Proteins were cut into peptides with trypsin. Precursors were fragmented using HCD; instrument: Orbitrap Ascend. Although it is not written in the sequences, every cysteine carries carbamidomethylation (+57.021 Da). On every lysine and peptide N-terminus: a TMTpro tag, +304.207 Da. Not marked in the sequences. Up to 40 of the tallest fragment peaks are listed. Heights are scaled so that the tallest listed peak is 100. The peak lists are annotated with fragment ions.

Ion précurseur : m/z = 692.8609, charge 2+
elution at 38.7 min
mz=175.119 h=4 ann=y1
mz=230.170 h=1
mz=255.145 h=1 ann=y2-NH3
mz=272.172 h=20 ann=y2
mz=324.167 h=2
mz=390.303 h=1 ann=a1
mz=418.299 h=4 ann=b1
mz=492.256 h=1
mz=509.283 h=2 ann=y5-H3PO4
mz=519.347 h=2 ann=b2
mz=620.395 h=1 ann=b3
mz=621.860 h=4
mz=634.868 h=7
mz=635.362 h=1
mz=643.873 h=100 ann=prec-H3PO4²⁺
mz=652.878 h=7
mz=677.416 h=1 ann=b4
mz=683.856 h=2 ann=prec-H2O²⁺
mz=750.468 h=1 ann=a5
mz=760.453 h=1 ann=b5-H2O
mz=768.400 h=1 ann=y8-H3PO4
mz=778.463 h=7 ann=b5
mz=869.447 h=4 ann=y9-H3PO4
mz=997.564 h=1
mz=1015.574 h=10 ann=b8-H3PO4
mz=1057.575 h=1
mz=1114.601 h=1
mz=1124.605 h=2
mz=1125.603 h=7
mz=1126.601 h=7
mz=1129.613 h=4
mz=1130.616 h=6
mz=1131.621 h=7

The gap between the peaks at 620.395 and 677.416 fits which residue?
The match is glycine (G): gap 57.021, residue mass 57.021.

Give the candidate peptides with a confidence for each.
LTTGTPAS[Phospho]PR - 95%

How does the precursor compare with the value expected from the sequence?
That is an error of -0.8 ppm, since the calculated m/z is 692.8615.

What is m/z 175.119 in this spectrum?
The annotation at m/z 175.119 is y1, which stands for the last residue (R), charge 1+.

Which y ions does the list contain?
y1 and y2.

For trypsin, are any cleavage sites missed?
None.